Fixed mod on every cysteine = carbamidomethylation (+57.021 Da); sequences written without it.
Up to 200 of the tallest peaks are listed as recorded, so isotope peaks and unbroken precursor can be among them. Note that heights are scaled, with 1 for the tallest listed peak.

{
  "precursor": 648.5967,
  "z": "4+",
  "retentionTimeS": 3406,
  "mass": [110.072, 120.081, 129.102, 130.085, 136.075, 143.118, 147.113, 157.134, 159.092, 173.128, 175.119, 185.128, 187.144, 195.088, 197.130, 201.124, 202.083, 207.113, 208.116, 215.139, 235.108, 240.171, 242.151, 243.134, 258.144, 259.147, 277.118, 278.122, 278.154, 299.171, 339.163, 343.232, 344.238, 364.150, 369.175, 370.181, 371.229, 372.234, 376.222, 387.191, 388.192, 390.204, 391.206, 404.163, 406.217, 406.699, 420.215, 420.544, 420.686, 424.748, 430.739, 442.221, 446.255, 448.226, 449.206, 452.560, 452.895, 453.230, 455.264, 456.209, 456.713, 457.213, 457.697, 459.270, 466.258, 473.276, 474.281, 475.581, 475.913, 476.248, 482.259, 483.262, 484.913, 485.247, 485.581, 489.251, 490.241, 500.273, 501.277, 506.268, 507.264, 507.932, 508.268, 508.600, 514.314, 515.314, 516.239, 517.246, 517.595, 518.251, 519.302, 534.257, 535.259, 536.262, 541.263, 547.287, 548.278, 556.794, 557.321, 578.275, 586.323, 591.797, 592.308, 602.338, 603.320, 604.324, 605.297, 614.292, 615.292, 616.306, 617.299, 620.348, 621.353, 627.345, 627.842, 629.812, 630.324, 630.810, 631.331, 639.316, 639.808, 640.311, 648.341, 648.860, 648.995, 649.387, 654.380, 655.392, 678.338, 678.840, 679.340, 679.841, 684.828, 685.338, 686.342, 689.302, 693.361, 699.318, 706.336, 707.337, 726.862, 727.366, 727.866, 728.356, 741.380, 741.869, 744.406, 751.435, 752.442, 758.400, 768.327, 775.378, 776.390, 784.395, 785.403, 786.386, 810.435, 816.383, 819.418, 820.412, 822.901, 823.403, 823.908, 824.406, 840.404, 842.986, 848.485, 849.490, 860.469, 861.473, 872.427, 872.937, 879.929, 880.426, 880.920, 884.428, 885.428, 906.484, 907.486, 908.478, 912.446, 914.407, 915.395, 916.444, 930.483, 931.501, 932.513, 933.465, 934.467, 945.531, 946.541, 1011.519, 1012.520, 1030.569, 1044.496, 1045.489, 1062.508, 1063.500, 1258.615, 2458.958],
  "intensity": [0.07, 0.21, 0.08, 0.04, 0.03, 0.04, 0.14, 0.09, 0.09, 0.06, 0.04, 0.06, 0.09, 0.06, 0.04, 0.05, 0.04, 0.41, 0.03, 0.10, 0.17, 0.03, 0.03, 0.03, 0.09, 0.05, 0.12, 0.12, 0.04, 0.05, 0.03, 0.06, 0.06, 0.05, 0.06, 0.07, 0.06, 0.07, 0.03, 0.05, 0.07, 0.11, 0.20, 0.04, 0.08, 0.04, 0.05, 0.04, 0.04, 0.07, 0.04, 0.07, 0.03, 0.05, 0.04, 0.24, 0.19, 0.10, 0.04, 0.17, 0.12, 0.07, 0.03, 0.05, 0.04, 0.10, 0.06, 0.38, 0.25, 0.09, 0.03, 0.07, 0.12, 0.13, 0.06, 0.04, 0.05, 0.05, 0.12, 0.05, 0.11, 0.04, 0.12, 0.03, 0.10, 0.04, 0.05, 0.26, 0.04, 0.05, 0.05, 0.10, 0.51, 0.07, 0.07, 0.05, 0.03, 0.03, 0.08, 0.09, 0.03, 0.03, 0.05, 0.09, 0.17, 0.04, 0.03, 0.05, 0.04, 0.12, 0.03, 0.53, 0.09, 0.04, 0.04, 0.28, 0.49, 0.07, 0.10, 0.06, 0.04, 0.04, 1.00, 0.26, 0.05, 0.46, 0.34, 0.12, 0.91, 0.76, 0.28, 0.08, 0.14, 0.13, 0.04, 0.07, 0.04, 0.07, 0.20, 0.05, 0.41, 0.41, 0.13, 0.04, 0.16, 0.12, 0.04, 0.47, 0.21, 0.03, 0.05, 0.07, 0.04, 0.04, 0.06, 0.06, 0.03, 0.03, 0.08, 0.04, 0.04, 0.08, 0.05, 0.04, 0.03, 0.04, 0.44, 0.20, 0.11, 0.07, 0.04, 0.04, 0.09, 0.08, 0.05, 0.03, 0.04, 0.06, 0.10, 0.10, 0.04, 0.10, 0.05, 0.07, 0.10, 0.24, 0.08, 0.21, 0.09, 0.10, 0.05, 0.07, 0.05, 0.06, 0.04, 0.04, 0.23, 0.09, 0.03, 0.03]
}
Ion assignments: b13++ (678.338) | b13++ isotope (678.840) | y7 (751.435) | y8 (848.485) | b14++ (726.862) | b14++ isotope (727.366) | y6 (654.380) | b12++ (629.812) | b13++ 2nd isotope (679.340) | b13+++ (452.560) | y7 isotope (752.442) | immonium F (120.081) | y8 isotope (849.490) | b13+++ isotope (452.895) | b9++ (456.209) | y1 (147.113) | b14++ 2nd isotope (727.866) | b14+++ isotope (485.247) | b9++ isotope (456.713) | b14+++ (484.913) | y9 (945.531) | b13+++ 2nd isotope (453.230) | y9++ (473.276) | b6-H2O++ (258.144) | b13++ 3rd isotope (679.841) | y5 (557.321) | y1-H2O (129.102) | b9++ 2nd isotope (457.213) | immonium H (110.072) | b15++ (775.378) | y8++ (424.748) | y3-H2O (371.229) | b14+++ 2nd isotope (485.581) | b12+++ (420.215) | y9 isotope (946.541) | b8++ (420.686) | b17++ (872.427) | y1-NH3 (130.085) | y7++ (376.222) | b3 (242.151) | b12 (1258.615)
Candidate: GALHPGCFAPLHPPPPPPPPPAELK
Conf.: 90%
Other possibilities: n/a
Elemental formula: C123H183N31O29S | Precursor mass error: +2.2 ppm | Matched intensity: 34% | Bond coverage: 13 of 24 | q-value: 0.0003 | Protein: CCAAT/enhancer-binding protein beta (CEBPB, P17676) | Protein positions: 150-174 | Taxon: Homo sapiens | Precursor neutral mass: 2590.358 Da
Likely co-fragmented peptide: SFENIQNWMK, charge 2, m/z 648.81; its peaks: b2 (235.108) | y2 (278.154) | b3 (364.150) | y4 (578.275) | y5 (706.336) | y6 (819.418) | y7 (933.465) | y8 (1062.508)

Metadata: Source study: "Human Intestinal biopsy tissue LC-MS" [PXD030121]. Sample: Homo sapiens. Experimental condition: material: colon biopsy tissue; clinical group: severe ulcerative colitis; treatment: none (no infliximab history). Cleavage enzyme: trypsin. Instrument: Orbitrap Exploris 480, HCD.